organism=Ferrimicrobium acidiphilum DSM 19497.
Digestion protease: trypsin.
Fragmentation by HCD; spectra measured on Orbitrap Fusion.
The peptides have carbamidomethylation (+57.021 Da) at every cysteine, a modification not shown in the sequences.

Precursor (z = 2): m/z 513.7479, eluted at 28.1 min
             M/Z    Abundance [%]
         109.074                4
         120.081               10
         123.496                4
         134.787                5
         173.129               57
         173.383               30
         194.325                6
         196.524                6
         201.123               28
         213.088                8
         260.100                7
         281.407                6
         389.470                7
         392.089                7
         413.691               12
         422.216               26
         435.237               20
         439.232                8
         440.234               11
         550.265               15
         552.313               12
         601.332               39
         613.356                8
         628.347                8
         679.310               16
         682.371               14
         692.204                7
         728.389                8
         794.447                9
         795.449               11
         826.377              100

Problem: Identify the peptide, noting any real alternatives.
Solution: TVFEDPYR
Estimated probability: 98%
Other contenders: none close

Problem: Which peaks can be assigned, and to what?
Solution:
* 120.081 = Imm-F
* 173.129 = a2
* 201.123 = b2
* 213.088 = internal DP
* 413.691 = y6^2
* 435.237 = y3
* 550.265 = y4
* 679.310 = y5
* 826.377 = y6